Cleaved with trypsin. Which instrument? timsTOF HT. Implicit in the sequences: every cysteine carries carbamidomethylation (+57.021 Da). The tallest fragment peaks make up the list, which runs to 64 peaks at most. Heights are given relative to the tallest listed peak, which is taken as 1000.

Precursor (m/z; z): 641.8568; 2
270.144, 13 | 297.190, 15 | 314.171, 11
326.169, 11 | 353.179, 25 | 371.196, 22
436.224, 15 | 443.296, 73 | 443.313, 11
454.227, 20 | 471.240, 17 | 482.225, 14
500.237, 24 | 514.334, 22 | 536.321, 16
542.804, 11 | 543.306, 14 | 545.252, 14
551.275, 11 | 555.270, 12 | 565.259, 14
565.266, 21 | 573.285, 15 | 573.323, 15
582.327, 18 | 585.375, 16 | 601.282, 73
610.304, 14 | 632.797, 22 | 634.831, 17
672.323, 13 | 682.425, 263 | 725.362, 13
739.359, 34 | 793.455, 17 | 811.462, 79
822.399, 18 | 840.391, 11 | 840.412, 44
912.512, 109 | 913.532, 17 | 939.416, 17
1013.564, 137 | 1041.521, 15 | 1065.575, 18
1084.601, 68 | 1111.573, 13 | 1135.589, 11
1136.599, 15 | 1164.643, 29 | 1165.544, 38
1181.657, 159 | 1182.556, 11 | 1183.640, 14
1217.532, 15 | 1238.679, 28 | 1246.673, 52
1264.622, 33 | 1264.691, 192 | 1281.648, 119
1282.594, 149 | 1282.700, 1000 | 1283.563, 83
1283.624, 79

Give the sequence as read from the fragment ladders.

Precursor m/z 641.8568 at 2+ works out to 1281.699 Da neutral mass.

We read the y series from the C-terminus, starting from water plus a proton (19.018):
y? 443.296: +424.278 = an unread stretch
y? 514.334: +71.038 = A
y? 585.375: +71.041 = A
y? 682.425: +97.050 = P
y? 811.462: +129.037 = E
y? 912.512: +101.050 = T
y? 1013.564: +101.052 = T
y? 1084.601: +71.037 = A
y? 1181.657: +97.056 = P
The whole peptide (MH+) lies 101.05 above the last y ion, matching T

b ladder (N-terminus first), start = proton (1.007):
b? 270.144: +269.137 = an unread stretch
b? 371.196: +101.052 = T
b? 601.282: +230.086 = a gap (could be E + T, in either order)
b? 840.412: +239.130 = an unread stretch
b? 1136.599: +296.187 = an unread stretch
Gap from the last b ion to MH+ - H2O: 128.10 = K

These steps get as far as TPATTEPAA[296.187]K, leaving the gaps open.

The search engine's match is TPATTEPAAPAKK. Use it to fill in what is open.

- PAK: calculated 296.185, observed 296.187
Calculated mass 1281.693 Da; observed 1281.699 Da.

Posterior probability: 99%
Assignments:
- b3+, 270.144
- int PAK, 297.190
- b4-H2O+, 353.179
- b4+, 371.196
- y4+, 443.296
- b5-H2O+, 454.227
- int PATTE, 500.237
- y5+, 514.334
- int PAAPAK, 536.321
- y11++, 542.804
- y11++ M+1, 543.306
- a6+, 573.285
- y12-H2O++, 582.327
- y6+, 585.375
- b6+, 601.282
- y7+, 682.425
- y8-H2O+, 793.455
- y8+, 811.462
- b9-H2O+, 822.399
- b9+, 840.412
- y9+, 912.512
- y10+, 1013.564
- y11+, 1084.601
- b12+, 1136.599
- y12-NH3+, 1164.643
- y12+, 1181.657
- parent+, 1282.700